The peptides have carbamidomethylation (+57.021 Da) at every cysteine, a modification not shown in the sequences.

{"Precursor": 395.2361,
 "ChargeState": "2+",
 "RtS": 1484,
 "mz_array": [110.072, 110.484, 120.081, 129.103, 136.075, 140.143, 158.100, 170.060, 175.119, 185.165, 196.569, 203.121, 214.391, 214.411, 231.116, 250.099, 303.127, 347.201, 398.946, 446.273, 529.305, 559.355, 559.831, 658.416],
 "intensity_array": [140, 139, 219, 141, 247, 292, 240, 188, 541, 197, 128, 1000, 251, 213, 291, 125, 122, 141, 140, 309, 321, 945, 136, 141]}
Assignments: y_1 (175.119), a_2 (203.121), b_2 (231.116), y_3 (347.201), y_4 (446.273), y_5 (559.355), y_6 (658.416)
Best hit: MVLVTAR
Assignment confidence: confident
Precursor error: -0.2 ppm | Intensity explained: 51% | Backbone bonds with an ion: 5 of 6 | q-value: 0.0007 | Source protein: DNA excision repair protein ERCC-5 (ERCC5, P28715) | Protein positions: 1160-1166 | Protein's organism: Homo sapiens | Stretches of unproven order: T5-A6

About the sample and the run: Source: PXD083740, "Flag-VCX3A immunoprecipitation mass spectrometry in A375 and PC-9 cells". The origin of the sample is Homo sapiens. Conditions of this sample: material: nuclear extract; genotype: doxycycline-inducible 3xFlag-VCX3A; extract: anti-Flag immunoprecipitate. Proteins were digested with trypsin. Peptides were fragmented with HCD and the spectra were recorded on Q Exactive HF.